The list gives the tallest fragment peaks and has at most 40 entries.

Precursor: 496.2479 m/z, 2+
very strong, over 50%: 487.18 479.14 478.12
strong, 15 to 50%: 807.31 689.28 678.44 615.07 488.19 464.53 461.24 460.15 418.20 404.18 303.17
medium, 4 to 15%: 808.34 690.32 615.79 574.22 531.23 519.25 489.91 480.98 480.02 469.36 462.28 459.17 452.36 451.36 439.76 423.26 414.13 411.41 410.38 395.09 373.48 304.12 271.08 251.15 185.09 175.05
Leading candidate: LAEM(+15.99)LDQR (0.99)
Share of listed intensity explained: 39%
Bond coverage: 6 of 7
Source protein: E3 ubiquitin-protein ligase BRE1A (Rnf20, Q5DTM8)
Stretches of unproven order: E3-M4
Peak labels:
ion	m/z
parent-18^2	487.18
y2	303.17
b4	461.24
y6^2	404.18
y6	807.31
y3	418.20
b6	689.28
y4	531.23
y1	175.05
y7^2	439.76
b2	185.09
b5	574.22
b6 iso1	690.32
y6 iso1	808.34

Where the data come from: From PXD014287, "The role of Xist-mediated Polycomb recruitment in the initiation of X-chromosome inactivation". The material is from Mus musculus. Sample details: strain: male embryonic stem cells, Xist-TetOP; material: differentiating embryonic stem cells; treatment: doxycycline (Xist induction); dose: 1.5 µg/ml; time: day 3 of differentiation; medium: LIF withdrawal differentiation medium (DMEM, 10% FBS); extract: Xist ChIRP pull-down, SDS-PAGE separated. Protein digestion was performed with trypsin. Data acquired on LTQ Orbitrap Velos. MS2 resolution: low (0.5 m/z tolerance).